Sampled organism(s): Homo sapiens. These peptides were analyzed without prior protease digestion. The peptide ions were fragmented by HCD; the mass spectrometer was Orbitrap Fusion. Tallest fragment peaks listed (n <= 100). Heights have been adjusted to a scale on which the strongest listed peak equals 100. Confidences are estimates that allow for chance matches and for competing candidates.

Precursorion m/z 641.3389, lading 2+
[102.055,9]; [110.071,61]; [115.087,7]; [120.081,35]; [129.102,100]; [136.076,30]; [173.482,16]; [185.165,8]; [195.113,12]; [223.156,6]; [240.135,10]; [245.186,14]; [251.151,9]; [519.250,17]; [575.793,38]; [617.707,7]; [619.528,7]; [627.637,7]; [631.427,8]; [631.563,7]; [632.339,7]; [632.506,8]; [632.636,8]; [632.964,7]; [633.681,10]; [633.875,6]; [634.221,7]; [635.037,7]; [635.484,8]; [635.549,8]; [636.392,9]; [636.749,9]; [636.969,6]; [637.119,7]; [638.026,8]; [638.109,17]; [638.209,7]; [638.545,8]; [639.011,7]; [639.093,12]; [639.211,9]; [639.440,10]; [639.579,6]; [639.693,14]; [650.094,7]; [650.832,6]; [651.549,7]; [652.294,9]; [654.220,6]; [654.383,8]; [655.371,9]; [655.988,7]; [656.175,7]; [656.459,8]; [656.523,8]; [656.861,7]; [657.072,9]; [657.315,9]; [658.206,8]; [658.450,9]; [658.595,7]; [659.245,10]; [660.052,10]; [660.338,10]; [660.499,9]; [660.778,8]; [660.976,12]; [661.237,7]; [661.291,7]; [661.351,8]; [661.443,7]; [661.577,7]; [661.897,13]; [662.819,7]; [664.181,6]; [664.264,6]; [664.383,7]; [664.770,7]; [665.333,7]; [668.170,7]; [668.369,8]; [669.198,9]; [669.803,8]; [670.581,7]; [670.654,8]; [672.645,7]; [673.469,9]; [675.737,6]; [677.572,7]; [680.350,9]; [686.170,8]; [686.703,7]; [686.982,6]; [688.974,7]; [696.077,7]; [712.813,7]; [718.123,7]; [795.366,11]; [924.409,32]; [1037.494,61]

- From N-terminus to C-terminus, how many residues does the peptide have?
  It has 11 residues.

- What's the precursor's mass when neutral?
  (m/z − 1.00728) × 2 = 1280.663 Da.

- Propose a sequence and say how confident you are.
  HLSDLNDELLL
Confidence: 0.98

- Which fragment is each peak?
  110.071 (imm H) | 1037.494 (b9) | 575.793 (b10^2) | 924.409 (b8) | 519.250 (b9^2) | 245.186 (y2) | 795.366 (b7) | 251.151 (b2) | 102.055 (imm E) | 632.339 (precursor-H2O^2) | 223.156 (a2)